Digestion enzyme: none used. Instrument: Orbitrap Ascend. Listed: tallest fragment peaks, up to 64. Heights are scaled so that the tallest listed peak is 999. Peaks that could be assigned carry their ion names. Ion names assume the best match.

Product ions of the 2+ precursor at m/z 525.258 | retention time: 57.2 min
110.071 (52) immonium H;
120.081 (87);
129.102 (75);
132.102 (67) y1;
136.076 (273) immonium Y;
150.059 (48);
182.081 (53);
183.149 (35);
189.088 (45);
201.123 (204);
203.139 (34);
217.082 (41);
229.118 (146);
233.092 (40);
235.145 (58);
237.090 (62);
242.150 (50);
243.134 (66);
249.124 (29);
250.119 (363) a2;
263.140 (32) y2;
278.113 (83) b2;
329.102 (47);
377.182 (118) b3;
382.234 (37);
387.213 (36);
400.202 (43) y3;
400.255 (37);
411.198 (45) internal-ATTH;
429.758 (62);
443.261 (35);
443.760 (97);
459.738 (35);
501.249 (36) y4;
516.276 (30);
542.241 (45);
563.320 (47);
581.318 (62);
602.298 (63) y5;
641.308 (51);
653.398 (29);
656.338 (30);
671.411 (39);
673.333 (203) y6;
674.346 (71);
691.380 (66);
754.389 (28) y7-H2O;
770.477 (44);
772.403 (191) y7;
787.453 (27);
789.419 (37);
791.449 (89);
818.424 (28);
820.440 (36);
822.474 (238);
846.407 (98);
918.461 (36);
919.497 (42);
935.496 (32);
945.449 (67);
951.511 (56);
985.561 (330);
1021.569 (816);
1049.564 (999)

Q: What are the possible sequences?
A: NYVATTHMI 99%

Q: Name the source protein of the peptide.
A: Nuclear receptor subfamily 4 group A member 2 (NR4A2, P43354), residues 155 to 163.